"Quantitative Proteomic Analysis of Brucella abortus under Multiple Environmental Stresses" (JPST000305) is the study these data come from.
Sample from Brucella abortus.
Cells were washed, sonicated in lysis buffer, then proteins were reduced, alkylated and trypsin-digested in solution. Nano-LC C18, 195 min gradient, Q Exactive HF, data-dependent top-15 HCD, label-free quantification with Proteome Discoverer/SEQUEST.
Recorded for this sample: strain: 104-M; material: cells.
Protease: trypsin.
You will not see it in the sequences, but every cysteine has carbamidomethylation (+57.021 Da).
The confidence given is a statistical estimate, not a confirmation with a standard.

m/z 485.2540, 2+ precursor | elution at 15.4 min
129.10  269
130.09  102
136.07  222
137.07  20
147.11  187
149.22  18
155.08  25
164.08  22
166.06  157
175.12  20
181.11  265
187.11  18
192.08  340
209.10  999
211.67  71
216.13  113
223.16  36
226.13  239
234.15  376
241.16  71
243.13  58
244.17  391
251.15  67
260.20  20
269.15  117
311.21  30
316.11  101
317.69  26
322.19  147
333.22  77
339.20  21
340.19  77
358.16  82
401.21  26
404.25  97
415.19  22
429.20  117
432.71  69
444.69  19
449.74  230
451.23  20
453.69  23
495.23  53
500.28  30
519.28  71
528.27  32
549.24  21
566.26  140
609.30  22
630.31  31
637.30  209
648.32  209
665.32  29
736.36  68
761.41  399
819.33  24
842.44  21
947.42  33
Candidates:
1. AHIEDAVSK: 0.99
PTMs: none | Molecular formula: C41H68N12O15 | Monoisotopic mass: 968.4927 Da | Precursor mass error: +0.8 ppm | Share of listed intensity explained: 67% | Bonds covered: 8 of 8 | Protein: GabD, succinate-semialdehyde dehydrogenase (gabD, Q57BN6) | Position in protein: 343-351 | Measured neutral mass: 968.493 Da
Annotated peaks:
129.10  269 y1-H2O
130.09  102 y1-NH3
136.07  222 none
137.07  20 none
147.11  187 y1
149.22  18 none
155.08  25 none
164.08  22 none
166.06  157 none
175.12  20 none
181.11  265 a2
187.11  18 internal-VS
192.08  340 none
209.10  999 b2
211.67  71 none
216.13  113 y2-H2O
223.16  36 internal-HI-CO
226.13  239 none
234.15  376 y2
241.16  71 none
243.13  58 internal-IE
244.17  391 none
251.15  67 internal-HI
260.20  20 none
269.15  117 none
311.21  30 none
316.11  101 internal-EDA
317.69  26 none
322.19  147 b3
333.22  77 y3
339.20  21 none
340.19  77 none
358.16  82 internal-IED
401.21  26 none
404.25  97 y4
415.19  22 internal-EDAV
429.20  117 internal-IEDA
432.71  69 none
444.69  19 none
449.74  230 y8 2+
451.23  20 b4
453.69  23 none
495.23  53 none
500.28  30 none
519.28  71 y5
528.27  32 none
549.24  21 none
566.26  140 b5
609.30  22 a6
630.31  31 y6-H2O
637.30  209 b6
648.32  209 y6
665.32  29 none
736.36  68 b7
761.41  399 y7
819.33  24 none
842.44  21 none
947.42  33 none